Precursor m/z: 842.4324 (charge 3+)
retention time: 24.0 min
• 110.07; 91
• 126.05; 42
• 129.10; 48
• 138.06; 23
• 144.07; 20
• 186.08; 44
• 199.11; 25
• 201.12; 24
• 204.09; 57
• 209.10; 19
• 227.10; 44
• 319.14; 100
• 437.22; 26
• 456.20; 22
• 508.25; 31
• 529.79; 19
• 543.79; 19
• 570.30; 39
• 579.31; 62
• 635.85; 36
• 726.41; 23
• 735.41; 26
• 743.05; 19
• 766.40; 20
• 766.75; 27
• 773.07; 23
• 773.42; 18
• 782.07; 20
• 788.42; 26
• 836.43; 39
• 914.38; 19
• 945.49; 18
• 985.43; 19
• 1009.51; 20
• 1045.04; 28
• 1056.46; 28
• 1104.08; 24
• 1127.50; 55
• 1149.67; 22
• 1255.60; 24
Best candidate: EVAHAKAEHLAIKAAAAHSYHHY (99%)
PTMs: none
Calculated mass: 2524.2724 Da
Explained intensity: 63%
Bond coverage: 13 of 22
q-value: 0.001
Protein match: Cuticle protein 65-like (LOC103514026, A0A1S3DAU1)
Protein positions: 186-208
Order not fixed by the main ion series: E1-V2, A3-H4, K6-E8, H9-L10, A17-Y20, H22-Y23
Explained peaks: imm(H) 110.07, a2 201.12, internal AH 209.10, y2 319.14, b4 437.22, y3 456.20, b5 508.25, b10 2+ 543.79, b11-H2O 2+ 570.30, b11 2+ 579.31, b12 2+ 635.85, b14-H2O 2+ 726.41, b14 2+ 735.41, y21 3+ 766.40, b8 836.43, y7 914.38, b19-NH3 2+ 945.49, y8 985.43, y18 2+ 1009.51, y19 2+ 1045.04, y9 1056.46, b21 2+ 1104.08, y10 1127.50, y11 1255.60

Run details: This one is from Diaphorina citri. Proteolytic digestion was not part of the sample preparation. Instrument = Orbitrap Fusion Lumos.